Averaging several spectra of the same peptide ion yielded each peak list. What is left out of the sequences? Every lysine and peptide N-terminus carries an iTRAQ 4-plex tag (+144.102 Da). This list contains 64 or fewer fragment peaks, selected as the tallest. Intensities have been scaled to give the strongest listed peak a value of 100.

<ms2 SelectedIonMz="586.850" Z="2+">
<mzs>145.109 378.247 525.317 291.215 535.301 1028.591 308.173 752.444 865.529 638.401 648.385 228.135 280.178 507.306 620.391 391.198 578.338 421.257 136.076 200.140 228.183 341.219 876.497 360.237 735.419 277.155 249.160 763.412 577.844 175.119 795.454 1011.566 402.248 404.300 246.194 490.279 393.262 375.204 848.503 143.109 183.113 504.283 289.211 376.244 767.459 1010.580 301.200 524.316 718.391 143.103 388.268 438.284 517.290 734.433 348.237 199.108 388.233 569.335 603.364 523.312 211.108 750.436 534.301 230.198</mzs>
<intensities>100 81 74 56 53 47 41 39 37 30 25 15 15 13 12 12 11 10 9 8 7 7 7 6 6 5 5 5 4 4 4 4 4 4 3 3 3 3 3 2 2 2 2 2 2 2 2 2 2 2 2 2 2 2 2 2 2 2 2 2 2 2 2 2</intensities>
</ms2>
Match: YLNLFSK
Match confidence: 0.60
Other possibilities: YLNIFSK (confidence 0.40)
The I/L forms fit the peaks equally well.
Peaks accounted for for the leading candidate:
145.109: intact tag
378.247: y2
525.317: y3
291.215: y1
535.301: b3
308.173: b1
752.444: y5
865.529: y6
638.401: y4
648.385: b4
228.135: int. LN
280.178: a1
507.306: a3
620.391: y4-H2O
578.338: prec-NH3 2+
421.257: b2
136.076: Y immonium
200.140: int. LN-CO
341.219: int. LNL
360.237: y2-H2O
735.419: y5-NH3
577.844: prec-H2O 2+
795.454: b5
393.262: a2
375.204: int. NLF
848.503: y6-NH3
767.459: a5
517.290: b3-H2O
734.433: y5-H2O

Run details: Taxon: Plasmodium falciparum. Ions fragmented via HCD.